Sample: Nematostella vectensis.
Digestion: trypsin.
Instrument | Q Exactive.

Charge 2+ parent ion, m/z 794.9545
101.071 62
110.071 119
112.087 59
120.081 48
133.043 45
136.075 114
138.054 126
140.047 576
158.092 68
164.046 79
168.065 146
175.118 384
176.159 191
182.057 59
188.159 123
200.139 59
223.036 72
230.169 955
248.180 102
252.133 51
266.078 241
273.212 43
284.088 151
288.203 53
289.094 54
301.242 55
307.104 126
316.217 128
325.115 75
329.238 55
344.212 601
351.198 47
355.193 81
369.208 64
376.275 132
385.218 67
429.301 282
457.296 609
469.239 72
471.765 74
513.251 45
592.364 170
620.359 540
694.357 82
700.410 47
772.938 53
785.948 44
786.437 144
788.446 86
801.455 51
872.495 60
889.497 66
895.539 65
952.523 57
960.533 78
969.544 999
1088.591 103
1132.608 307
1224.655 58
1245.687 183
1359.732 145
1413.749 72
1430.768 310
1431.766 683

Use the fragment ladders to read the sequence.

The precursor is at m/z 794.9545, its charge is 2+, and its neutral mass is 1587.894 Da.

y series from the C-terminal end, starting value H2O + H+ (19.018):
y1 175.118: +156.100 = R
y2 288.203: +113.085 = L/I
y ion 700.410: +412.207 = a stretch of undetermined residues
y ion 801.455: +101.045 = T
y ion 872.495: +71.040 = A
y ion 969.544: +97.049 = P
y ion 1132.608: +163.064 = Y
y ion 1245.687: +113.079 = L/I
Taking the last y ion from MH+ leaves 343.21 = N with the terminal +229.16

Stepping through the b ions from the N-terminus, beginning from a proton (1.007):
b1 344.212: +343.205 = N with the terminal +229.16
b2 457.296: +113.084 = L/I
b3 620.359: +163.063 = Y
b5 788.446: +168.087 = perhaps A + P (order unknown)
b6 889.497: +101.051 = T
b7 960.533: +71.036 = A
b8 1088.591: +128.058 = Q

From b 1088.591, y 288.203 and the neutral mass: 213.12 = perhaps G + R, or N + V (order unknown)

Sequence with mass gaps: (+229.16)-NLYPATAQ<213.12>LR. L = Leu or Ile.

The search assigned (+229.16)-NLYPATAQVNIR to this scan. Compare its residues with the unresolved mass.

Gap 213.12 -> VN (213.111)
Its calculated mass is 1587.894 Da, and the precursor gives 1587.894.

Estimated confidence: very high, 99%
Identified fragments: y1 175.118 | y2 288.203 | y6 700.410 | y7 801.455 | y8 872.495 | y9 969.544 | y10 1132.608 | y11 1245.687 | b1 344.212 | b2 457.296 | b3 620.359 | b5 788.446 | b6 889.497 | b7 960.533 | b8 1088.591 | y1-NH3 158.092 | y3-NH3 385.218 | y9-NH3 952.523 | a1 316.217 | a2 429.301 | a3 592.364 | p-H2O^2 785.948 | p-NH3^2 786.437 | internal PATAQ 469.239 | immonium Q 101.071 | immonium R-NH3 112.087 | immonium Y 136.075 | whole tag 230.169